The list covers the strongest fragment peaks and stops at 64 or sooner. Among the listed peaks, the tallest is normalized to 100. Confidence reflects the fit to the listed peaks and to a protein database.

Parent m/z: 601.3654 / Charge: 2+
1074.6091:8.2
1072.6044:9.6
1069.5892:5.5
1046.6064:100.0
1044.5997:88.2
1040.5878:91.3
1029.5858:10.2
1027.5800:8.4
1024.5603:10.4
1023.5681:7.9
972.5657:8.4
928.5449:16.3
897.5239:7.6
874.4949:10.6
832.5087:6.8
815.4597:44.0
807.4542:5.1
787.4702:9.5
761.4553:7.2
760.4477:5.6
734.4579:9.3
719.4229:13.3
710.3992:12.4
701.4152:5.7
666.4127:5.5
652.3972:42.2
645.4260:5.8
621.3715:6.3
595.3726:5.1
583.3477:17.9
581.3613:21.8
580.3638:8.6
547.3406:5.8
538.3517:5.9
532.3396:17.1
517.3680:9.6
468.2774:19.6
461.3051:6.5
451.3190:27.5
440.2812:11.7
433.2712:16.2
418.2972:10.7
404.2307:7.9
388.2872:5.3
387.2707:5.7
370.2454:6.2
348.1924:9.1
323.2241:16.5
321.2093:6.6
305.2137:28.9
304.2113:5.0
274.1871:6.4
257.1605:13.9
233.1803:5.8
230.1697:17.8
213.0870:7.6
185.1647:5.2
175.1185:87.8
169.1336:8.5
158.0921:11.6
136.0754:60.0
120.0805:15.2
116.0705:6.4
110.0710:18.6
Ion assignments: y1 175.1185; y2 274.1871; y3 387.2707; y5 621.3715; y6 734.4579; b1 468.2774; b2 581.3613; b3 652.3972; b4 815.4597; b5 928.5449; y1-NH3 158.0921; y2-NH3 257.1605; y3-NH3 370.2454; a1 440.2812; a4 787.4702; IAY internal 348.1924; imm(Y) 136.0754; tag ion 305.2137
Call: [TMTpro]-YIAYLVR
Estimated probability: 99%
PTMs: a TMTpro tag on the N-terminus
Molecular formula: C52[13C]7H93N11[15N]2O13
Monoisotopic mass: 1200.7191 Da
Share of listed intensity explained: 37%
Taxon: Homo sapiens

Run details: The sample originates from Homo sapiens. Peptides were generated by digestion with trypsin. Precursors were fragmented using HCD; instrument: Orbitrap Exploris 480.